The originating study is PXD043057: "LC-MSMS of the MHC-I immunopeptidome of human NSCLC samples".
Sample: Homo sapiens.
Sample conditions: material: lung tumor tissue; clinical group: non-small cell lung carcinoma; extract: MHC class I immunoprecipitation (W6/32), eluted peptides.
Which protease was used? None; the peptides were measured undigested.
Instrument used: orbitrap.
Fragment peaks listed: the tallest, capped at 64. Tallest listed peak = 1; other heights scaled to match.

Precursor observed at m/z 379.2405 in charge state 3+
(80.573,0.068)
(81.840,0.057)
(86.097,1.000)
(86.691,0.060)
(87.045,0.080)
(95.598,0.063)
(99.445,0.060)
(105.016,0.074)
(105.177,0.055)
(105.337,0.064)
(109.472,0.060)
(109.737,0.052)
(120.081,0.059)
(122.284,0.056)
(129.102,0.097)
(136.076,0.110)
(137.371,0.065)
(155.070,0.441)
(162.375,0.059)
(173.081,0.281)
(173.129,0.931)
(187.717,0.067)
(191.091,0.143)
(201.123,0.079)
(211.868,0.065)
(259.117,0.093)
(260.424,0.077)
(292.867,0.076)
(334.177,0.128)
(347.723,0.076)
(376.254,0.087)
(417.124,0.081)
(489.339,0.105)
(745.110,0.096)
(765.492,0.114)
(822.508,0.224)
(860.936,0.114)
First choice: SLIGYLITKK
Match probability: 98%
PTMs: none; Elemental formula: C54H94N12O14; Calculated mass: 1134.7012 Da; Explained intensity: 53%; Bond coverage: 5 of 9; Taxon: Homo sapiens; Observed mass: 1134.700 Da; Order not fixed by the main ion series: S1-L2, Y5-L6, T8-K10
Annotation:
86.097: immonium L/I
129.102: y1-H2O
136.076: immonium Y
173.129: a2
201.123: b2
334.177: internal IGY
376.254: y3
489.339: y4
765.492: y6
822.508: y7